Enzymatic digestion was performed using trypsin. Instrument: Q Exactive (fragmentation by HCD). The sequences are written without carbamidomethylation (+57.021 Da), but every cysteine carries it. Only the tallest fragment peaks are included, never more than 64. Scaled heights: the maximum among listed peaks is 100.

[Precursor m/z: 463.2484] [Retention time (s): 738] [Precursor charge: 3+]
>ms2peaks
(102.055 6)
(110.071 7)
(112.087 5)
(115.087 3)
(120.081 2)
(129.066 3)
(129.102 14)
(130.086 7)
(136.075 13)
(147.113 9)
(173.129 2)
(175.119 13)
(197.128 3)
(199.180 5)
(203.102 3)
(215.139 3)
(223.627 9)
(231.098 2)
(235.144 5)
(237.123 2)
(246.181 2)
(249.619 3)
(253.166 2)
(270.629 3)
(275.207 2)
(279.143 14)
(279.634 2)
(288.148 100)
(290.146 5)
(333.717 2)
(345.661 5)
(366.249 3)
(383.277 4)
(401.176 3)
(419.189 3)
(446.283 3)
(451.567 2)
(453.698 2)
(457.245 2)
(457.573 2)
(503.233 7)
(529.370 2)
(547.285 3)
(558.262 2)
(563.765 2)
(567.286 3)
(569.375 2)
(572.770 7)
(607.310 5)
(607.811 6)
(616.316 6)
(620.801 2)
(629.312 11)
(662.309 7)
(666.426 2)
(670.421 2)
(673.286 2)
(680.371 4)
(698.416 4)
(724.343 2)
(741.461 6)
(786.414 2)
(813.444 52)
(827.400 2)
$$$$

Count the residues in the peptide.
The peptide is 11 residues long.

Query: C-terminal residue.
Arginine, written R.

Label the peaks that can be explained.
{"y1": 175.12, "y2": 290.15, "y3^2": 223.63, "y4^2": 288.15, "y5^2": 345.66, "y7^2": 453.70, "y8^2": 503.23, "b3": 383.28, "b5": 569.38, "b6": 698.42, "b7": 813.44, "b10^2": 607.31, "y4-NH3": 558.26, "y4-H2O^2": 279.14, "y4-NH3^2": 279.63, "y5-NH3": 673.29, "y6-H2O^2": 401.18, "y9-NH3^2": 572.77, "y10-NH3^2": 629.31, "b3-NH3": 366.25, "a2": 199.18, "a6": 670.42, "p-H2O^3": 457.25, "p-NH3^3": 457.57, "imm E": 102.06, "imm R-NH3": 112.09, "b10^2 isotope": 607.81}

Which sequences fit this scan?
LLRVSEDERDR 0.99
Likely co-fragmented peptide: TGTHGLLVK (2+), giving y1 147.11, y2 246.18, y5 529.37, b6 567.29, y6 666.43, b7 680.37